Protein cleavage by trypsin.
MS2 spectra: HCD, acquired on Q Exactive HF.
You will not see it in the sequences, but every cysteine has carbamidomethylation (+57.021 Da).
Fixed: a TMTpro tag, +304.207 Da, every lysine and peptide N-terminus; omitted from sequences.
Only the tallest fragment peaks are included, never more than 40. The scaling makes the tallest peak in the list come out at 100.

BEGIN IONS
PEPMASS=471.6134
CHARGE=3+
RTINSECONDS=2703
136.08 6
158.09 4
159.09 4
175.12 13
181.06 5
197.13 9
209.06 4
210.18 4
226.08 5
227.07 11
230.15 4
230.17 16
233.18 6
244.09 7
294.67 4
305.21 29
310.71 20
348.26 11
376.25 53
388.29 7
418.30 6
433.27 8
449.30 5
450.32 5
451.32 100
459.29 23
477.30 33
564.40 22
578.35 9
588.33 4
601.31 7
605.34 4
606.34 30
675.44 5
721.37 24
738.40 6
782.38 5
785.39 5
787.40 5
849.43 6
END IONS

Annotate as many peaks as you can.
451.32 y1 +K | 564.40 y2 +L | 376.25 b1 +A | 477.30 b2 +T | 606.34 b3 +E | 721.37 b4 +D | 849.43 b5 +Q | 675.44 y3-NH3 | 459.29 b2-H2O | 588.33 b3-H2O | 348.26 a1 | 449.30 a2 | 578.35 a3 | 244.09 DQ internal | 305.21 tag ion

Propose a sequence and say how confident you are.
* ATEDQLK - secure, 99%

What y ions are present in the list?
y1 and y2.

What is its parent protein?
Albumin (Alb, P02770), residues 563 to 569.

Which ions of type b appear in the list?
b1, b2, b3, b4 and b5.

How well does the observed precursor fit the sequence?
Using the theoretical m/z of 471.6129, one obtains an error of +1.1 ppm.